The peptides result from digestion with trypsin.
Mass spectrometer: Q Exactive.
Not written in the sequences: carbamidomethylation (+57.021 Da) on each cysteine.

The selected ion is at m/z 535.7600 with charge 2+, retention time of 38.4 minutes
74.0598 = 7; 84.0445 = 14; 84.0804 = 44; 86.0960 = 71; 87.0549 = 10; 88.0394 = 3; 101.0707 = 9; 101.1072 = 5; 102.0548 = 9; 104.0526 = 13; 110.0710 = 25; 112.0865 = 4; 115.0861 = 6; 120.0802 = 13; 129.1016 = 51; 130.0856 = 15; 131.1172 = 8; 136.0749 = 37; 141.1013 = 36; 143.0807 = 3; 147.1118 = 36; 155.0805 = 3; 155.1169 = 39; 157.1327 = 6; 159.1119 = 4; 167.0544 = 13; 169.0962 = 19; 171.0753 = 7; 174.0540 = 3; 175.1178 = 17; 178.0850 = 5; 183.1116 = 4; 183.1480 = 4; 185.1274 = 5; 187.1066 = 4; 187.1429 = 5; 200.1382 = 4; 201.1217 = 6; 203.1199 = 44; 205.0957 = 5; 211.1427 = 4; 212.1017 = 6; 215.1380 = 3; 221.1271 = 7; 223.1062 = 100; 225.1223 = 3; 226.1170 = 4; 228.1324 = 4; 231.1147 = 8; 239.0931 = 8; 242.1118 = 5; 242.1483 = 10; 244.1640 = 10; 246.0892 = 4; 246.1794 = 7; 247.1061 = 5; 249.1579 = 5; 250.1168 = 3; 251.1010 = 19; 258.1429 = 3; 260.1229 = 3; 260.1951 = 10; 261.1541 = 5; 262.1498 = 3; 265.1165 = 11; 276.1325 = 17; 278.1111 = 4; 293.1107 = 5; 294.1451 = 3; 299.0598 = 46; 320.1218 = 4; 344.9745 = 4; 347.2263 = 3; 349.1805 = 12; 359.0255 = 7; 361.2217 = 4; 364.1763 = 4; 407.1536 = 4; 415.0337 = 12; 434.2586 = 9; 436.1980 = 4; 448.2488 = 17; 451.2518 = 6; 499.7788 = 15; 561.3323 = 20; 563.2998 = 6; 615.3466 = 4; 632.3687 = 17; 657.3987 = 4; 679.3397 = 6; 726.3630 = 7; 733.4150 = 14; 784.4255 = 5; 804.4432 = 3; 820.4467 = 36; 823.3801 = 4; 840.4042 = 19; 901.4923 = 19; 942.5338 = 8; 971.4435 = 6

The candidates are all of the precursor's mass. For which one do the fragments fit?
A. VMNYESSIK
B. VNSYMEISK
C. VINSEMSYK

A
In terms of matched b and y ions, the counts are 9 for A, 3 for B and 2 for C.

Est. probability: 0.90
Ions assigned: imm. E-H2O at 84.0445, imm. K-NH3 at 84.0804, imm. L/I at 86.0960, imm. N at 87.0549, imm. K at 101.1072, imm. E at 102.0548, imm. M at 104.0526, y1-H2O+ at 129.1016, y1-NH3+ at 130.0856, imm. Y at 136.0749, y1+ at 147.1118, a2+ at 203.1199, b2+ at 231.1147, y2+ at 260.1951, y3+ at 347.2263, internal NYE at 407.1536, y4+ at 434.2586, y5+ at 563.2998, y6+ at 726.3630, y7-NH3+ at 823.3801, y7+ at 840.4042, y8+ at 971.4435